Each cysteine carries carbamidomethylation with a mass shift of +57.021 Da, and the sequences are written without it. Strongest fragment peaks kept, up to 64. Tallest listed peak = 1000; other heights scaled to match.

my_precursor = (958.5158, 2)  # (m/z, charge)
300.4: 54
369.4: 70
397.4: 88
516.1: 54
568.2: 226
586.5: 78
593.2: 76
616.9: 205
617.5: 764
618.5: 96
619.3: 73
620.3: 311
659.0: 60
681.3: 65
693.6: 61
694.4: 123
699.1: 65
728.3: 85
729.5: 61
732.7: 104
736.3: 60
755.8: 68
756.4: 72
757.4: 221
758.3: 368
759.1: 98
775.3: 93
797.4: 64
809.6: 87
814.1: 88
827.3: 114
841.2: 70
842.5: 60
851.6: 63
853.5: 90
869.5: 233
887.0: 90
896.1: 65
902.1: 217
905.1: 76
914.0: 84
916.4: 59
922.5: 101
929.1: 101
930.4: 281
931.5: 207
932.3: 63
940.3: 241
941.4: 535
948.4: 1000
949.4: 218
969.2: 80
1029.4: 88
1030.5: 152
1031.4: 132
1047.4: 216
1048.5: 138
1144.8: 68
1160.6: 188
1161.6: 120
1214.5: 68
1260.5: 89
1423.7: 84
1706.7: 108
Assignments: 516.1 [y4], 948.4 [y8], 1047.4 [y9 +V], 1160.6 [y10 +L], 853.5 [y15(2+)], 902.1 [y16(2+) +P], 756.4 [b7], 869.5 [b8 +L], 930.4 [y8-H2O], 1029.4 [y9-H2O], 1030.5 [y9-NH3], 728.3 [a7], 931.5 [y8-H2O+i], 1048.5 [y9+i], 1161.6 [y10+i]
Candidate: LPPGEYVLVPSTFEPHK[+6.0201]
Confidence: strong
Modifications: a heavy SILAC label on K17
Explained intensity: 33%
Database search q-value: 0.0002

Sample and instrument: The sample material stems from Mus musculus. Peptides were generated by digestion with trypsin. Data acquired on LTQ Orbitrap. The fragment scans are low resolution (about ±0.5 m/z).